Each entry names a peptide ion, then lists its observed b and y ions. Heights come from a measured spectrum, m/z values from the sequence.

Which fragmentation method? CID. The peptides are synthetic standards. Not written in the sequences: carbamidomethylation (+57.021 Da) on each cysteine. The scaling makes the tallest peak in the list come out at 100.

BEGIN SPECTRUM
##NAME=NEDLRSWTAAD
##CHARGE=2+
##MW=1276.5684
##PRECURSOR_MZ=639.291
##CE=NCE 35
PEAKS
{205.082, 10%} (y2)
{244.093, 8%} (b2)
{276.119, 9%} (y3)
{358.172, 1%} (b6²⁺)
{359.120, 8%} (b3)
{377.167, 14%} (y4)
{451.212, 2%} (b7²⁺)
{460.235, 1%} (y8²⁺)
{472.204, 6%} (b4)
{501.736, 5%} (b8²⁺)
{517.749, 2%} (y9²⁺)
{537.254, 52%} (b9²⁺)
{563.246, 5%} (y5)
{572.773, 100%} (b10²⁺)
{582.270, 10%} (y10²⁺)
{628.305, 38%} (b5)
{650.278, 5%} (y6)
{715.337, 9%} (b6)
{806.379, 65%} (y7)
{901.416, 46%} (b7)
{919.463, 8%} (y8)
{1002.464, 31%} (b8)
{1034.490, 22%} (y9)
{1073.501, 38%} (b9)
END SPECTRUM

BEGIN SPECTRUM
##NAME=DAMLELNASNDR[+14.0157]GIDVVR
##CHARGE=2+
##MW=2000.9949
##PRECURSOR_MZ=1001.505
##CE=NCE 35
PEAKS
{318.112, 2%} (b3)
{373.256, 26%} (y3)
{488.283, 3%} (y4)
{560.238, 2%} (b5)
{601.367, 2%} (y5)
{608.326, 2%} (y11²⁺)
{658.388, 9%} (y6)
{665.347, 2%} (y12²⁺)
{672.814, 4%} (b12²⁺)
{673.323, 3%} (b6)
{721.889, 15%} (y13²⁺)
{757.867, 1%} (b14²⁺)
{786.410, 2%} (y14²⁺)
{787.365, 2%} (b7)
{828.505, 24%} (y7)
{842.952, 2%} (y15²⁺)
{858.403, 5%} (b8)
{908.473, 4%} (y16²⁺)
{943.991, 100%} (y17²⁺)
{945.435, 6%} (b9)
{1059.478, 2%} (b10)
{1174.505, 4%} (b11)
{1344.621, 5%} (b12)
{1514.727, 9%} (b14)
{1629.754, 46%} (b15)
{1728.822, 2%} (b16)
{1827.891, 10%} (b17)
END SPECTRUM

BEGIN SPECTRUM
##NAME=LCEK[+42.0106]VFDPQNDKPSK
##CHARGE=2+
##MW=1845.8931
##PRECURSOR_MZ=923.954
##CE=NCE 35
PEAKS
{331.198, 6%} (y3)
{403.165, 2%} (b3)
{459.293, 7%} (y4)
{573.270, 12%} (b4)
{574.320, 4%} (y5)
{672.339, 17%} (b5)
{688.362, 5%} (y6)
{722.875, 5%} (y12²⁺)
{787.396, 7%} (y13²⁺)
{807.385, 3%} (b13²⁺)
{819.407, 9%} (b6)
{867.412, 4%} (y14²⁺)
{913.474, 100%} (y8)
{934.434, 17%} (b7)
{1028.501, 13%} (y9)
{1159.545, 4%} (b9)
{1175.569, 22%} (y10)
{1274.638, 10%} (y11)
{1388.615, 7%} (b11)
{1444.743, 2%} (y12)
{1516.710, 5%} (b12)
{1573.786, 2%} (y13)
END SPECTRUM

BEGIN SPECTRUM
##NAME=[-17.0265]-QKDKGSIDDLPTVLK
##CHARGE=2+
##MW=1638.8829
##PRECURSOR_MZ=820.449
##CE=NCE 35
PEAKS
{240.134, 2%} (b2)
{260.197, 8%} (y2)
{355.161, 9%} (b3)
{359.265, 6%} (y3)
{393.242, 3%} (y7²⁺)
{460.313, 4%} (y4)
{483.256, 26%} (b4)
{540.278, 11%} (b5)
{542.269, 3%} (b10²⁺)
{557.366, 50%} (y5)
{579.324, 2%} (y11²⁺)
{627.310, 11%} (b6)
{641.320, 7%} (b12²⁺)
{643.372, 41%} (y12²⁺)
{670.450, 100%} (y6)
{690.854, 11%} (b13²⁺)
{700.885, 14%} (y13²⁺)
{740.394, 29%} (b7)
{747.396, 14%} (b14²⁺)
{785.477, 48%} (y7)
{855.421, 39%} (b8)
{900.504, 41%} (y8)
{970.448, 90%} (b9)
{1013.588, 24%} (y9)
{1083.532, 60%} (b10)
{1100.620, 23%} (y10)
{1157.641, 70%} (y11)
{1180.584, 2%} (b11)
{1281.632, 8%} (b12)
{1285.736, 4%} (y12)
{1380.701, 34%} (b13)
{1400.763, 1%} (y13)
{1493.785, 17%} (b14)
END SPECTRUM

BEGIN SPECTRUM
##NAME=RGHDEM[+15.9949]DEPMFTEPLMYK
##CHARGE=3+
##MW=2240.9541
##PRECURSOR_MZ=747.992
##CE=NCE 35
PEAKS
{233.611, 1%} (b4²⁺)
{298.133, 2%} (b5²⁺)
{310.176, 4%} (y2)
{351.189, 3%} (b3)
{371.650, 5%} (b6²⁺)
{429.164, 37%} (b7²⁺)
{441.217, 4%} (y3)
{466.216, 10%} (b4)
{493.685, 54%} (b8²⁺)
{514.760, 4%} (y8²⁺)
{542.212, 36%} (b9²⁺)
{580.280, 1%} (y9²⁺)
{595.258, 6%} (b5)
{607.732, 38%} (b10²⁺)
{628.806, 100%} (y10²⁺)
{651.353, 34%} (y5)
{681.266, 27%} (b11²⁺)
{693.328, 4%} (y11²⁺)
{731.790, 23%} (b12²⁺)
{742.294, 2%} (b6)
{780.396, 17%} (y6)
{796.311, 26%} (b13²⁺)
{824.359, 2%} (y13²⁺)
{844.838, 2%} (b14²⁺)
{857.321, 10%} (b7)
{881.444, 44%} (y7)
{888.880, 2%} (y14²⁺)
{901.380, 5%} (b15²⁺)
{966.900, 15%} (b16²⁺)
{986.363, 61%} (b8)
{1014.923, 1%} (y16²⁺)
{1028.512, 37%} (y8)
{1048.432, 8%} (b17²⁺)
{1159.553, 8%} (y9)
{1214.457, 4%} (b10)
{1256.605, 29%} (y10)
{1361.525, 1%} (b11)
{1385.648, 1%} (y11)
END SPECTRUM

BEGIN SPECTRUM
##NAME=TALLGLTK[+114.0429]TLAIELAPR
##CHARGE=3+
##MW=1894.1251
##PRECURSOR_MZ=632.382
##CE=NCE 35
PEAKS
{228.650, 2%} (y4²⁺)
{272.172, 40%} (y2)
{286.176, 24%} (b3)
{293.171, 2%} (y5²⁺)
{343.209, 64%} (y3)
{349.713, 13%} (y6²⁺)
{385.232, 7%} (y7²⁺)
{399.260, 23%} (b4)
{441.774, 6%} (y8²⁺)
{456.293, 82%} (y4)
{456.779, 16%} (b8²⁺)
{492.298, 5%} (y9²⁺)
{507.303, 4%} (b9²⁺)
{563.845, 9%} (b10²⁺)
{569.366, 44%} (b6)
{585.336, 100%} (y5)
{599.364, 25%} (b11²⁺)
{613.367, 71%} (y10²⁺)
{655.906, 31%} (b12²⁺)
{663.891, 26%} (y11²⁺)
{670.413, 12%} (b7)
{698.420, 60%} (y6)
{720.433, 51%} (y12²⁺)
{748.943, 73%} (y13²⁺)
{769.457, 50%} (y7)
{776.969, 27%} (b14²⁺)
{805.485, 31%} (y14²⁺)
{812.488, 35%} (b15²⁺)
{861.014, 2%} (b16²⁺)
{862.027, 30%} (y15²⁺)
{882.541, 10%} (y8)
{897.546, 4%} (y16²⁺)
{912.551, 14%} (b8)
{983.588, 3%} (y9)
{1013.599, 4%} (b9)
{1126.683, 5%} (b10)
{1197.720, 10%} (b11)
{1225.726, 2%} (y10)
{1310.804, 2%} (b12)
{1439.858, 1%} (y12)
END SPECTRUM